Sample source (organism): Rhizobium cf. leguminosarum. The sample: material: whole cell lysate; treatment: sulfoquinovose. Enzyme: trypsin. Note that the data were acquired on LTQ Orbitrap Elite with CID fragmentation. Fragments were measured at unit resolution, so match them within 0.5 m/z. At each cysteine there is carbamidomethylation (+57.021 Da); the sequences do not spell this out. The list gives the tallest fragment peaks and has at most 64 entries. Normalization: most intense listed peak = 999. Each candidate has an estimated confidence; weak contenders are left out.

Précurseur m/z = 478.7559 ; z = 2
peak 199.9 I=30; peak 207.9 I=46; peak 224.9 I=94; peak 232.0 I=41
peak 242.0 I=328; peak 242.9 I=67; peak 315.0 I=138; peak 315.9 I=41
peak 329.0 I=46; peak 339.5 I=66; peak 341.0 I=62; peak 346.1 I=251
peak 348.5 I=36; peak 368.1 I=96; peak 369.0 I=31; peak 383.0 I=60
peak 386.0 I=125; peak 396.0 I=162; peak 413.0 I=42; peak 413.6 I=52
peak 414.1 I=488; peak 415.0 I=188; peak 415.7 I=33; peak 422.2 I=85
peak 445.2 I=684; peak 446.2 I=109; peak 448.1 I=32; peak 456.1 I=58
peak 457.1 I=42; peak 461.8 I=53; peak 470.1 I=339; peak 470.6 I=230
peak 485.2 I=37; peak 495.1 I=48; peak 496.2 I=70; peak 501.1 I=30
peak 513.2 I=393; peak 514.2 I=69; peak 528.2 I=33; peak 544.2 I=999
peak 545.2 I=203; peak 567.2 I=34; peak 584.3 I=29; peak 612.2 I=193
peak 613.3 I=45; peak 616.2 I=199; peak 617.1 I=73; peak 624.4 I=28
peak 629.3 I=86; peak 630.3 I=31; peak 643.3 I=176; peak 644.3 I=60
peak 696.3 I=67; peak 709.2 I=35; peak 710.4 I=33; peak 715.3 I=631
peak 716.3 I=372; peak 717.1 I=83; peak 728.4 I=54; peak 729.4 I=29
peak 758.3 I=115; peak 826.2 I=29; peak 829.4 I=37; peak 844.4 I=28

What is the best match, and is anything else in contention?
{"IQVDGEPAK": 0.99}

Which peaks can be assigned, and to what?
315.0 y(3)
501.1 y(5)
616.2 y(6)
715.3 y(7)
422.2 y(8)^2+
242.0 b(2)
456.1 b(4)
513.2 b(5)
495.1 b(5)-H2O
496.2 b(5)-NH3
485.2 a(5)
470.1 precursor-H2O^2+
514.2 b(5) M+1
617.1 y(6) M+1
716.3 y(7) M+1

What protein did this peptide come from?
ABC transporter permease (A4U53_11550, A0A179C1R4, Rhizobium leguminosarum), residues 280 to 288 (other genes whose proteins hold it: 14).

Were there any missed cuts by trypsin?
No missed cleavages.